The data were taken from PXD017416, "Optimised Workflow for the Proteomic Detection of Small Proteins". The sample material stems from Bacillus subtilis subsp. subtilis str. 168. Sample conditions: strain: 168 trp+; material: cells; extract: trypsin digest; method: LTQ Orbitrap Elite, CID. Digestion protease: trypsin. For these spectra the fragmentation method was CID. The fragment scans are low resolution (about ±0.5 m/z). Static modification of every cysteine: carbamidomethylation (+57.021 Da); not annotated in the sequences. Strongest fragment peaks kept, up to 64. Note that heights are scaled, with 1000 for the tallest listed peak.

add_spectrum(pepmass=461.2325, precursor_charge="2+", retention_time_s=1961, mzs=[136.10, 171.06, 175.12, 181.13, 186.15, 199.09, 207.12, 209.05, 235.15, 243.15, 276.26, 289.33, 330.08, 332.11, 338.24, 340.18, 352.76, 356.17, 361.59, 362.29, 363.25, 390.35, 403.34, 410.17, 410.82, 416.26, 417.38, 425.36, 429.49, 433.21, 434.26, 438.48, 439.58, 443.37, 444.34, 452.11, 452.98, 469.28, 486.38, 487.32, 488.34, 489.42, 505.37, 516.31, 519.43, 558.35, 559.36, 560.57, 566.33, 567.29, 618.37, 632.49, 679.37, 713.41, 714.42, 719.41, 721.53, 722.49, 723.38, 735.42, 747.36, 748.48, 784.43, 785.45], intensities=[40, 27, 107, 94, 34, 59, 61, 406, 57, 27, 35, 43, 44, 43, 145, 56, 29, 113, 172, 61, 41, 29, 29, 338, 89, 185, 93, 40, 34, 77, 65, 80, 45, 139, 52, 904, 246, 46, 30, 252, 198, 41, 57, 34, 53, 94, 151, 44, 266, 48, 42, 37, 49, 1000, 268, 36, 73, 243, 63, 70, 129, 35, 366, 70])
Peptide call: HAFIYDR (confidence 99%)
Molecular formula: C43H60N12O11 | Calculated monoisotopic mass: 920.4505 Da | Precursor error: -0.0 ppm | Explained intensity: 51% | Bonds covered: 5 of 6 | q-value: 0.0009 | Organism: Bacillus subtilis | Neutral mass: 920.450 Da | Order taken from the database: Y5-D6
Fragment ions:
136.10 → immonium Y
175.12 → y1
181.13 → a2
209.05 → b2
338.24 → b3-H2O
356.17 → b3
452.11 → parent-H2O^2
469.28 → b4
566.33 → y4
567.29 → y4 iso1
713.41 → y5
714.42 → y5 iso1
747.36 → b6
748.48 → b6 iso1
784.43 → y6
785.45 → y6 iso1